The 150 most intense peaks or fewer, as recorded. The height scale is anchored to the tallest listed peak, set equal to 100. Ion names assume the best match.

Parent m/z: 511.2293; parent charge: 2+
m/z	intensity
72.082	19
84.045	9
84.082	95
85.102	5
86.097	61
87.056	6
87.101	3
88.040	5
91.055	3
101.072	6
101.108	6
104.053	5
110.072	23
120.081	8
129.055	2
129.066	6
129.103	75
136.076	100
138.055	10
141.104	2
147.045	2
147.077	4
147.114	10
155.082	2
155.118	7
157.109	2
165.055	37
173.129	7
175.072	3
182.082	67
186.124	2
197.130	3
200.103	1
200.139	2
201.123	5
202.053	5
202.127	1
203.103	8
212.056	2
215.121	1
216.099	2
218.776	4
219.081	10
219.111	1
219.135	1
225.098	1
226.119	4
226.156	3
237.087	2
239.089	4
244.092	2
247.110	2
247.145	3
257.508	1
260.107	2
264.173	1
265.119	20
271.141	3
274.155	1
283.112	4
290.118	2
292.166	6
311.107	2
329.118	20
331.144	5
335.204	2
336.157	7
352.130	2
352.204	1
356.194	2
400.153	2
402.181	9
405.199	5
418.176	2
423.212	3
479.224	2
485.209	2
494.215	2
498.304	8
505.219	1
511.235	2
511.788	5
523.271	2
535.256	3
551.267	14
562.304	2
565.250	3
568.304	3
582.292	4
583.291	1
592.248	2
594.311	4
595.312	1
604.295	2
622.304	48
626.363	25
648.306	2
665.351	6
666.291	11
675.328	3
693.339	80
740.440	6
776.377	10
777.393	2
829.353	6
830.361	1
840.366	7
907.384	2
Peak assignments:
- 136.08: immonium Y
- 84.08: immonium K-NH3
- 693.34: b7
- 182.08: y1
- 622.30: b6
- 265.12: y2-CH4SO
- 329.12: y2
- 551.27: b5
- 666.29: y7-CH4SO
- 776.38: b8-CH4SO
- 336.16: y3-CH4SO
- 665.35: a7
- 829.35: y8-CH4SO
- 292.17: b2
- 101.11: a1
- 405.20: b3-H2O
- 331.14: internal MGAA
- 104.05: immonium M
- 594.31: a6
- 675.33: b7-H2O
- 271.14: internal GAAA
- 423.21: b3
- 535.26: y6-CH4SO
- 311.11: y2-H2O
- 400.15: y3
- 290.12: internal AAM(+15.99)
- 604.30: b6-H2O
- 523.27: a5
- 260.11: internal MGA
- 274.16: b2-H2O
- 264.17: a2
- 200.10: internal GAA
- 595.31: a6 iso1
- 830.36: y8-CH4SO iso1
Leading candidate: KYMGAAAM(+15.99)Y
Match confidence: 99%
PTMs: oxidation on M8
Chemical formula: C45H68N10O13S2
Calculated mass: 1020.4409 Da
Cleavages seen: 6 of 8
Measured neutral mass: 1020.444 Da
Order not fixed by the main ion series: K1-Y2, G4-A5

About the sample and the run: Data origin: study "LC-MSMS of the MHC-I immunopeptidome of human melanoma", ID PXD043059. Sample origin: Homo sapiens. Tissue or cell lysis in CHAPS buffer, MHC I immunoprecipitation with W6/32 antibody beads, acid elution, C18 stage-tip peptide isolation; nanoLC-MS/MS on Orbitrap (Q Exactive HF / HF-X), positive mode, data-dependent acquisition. Take into account that no protease digestion was applied to these peptides.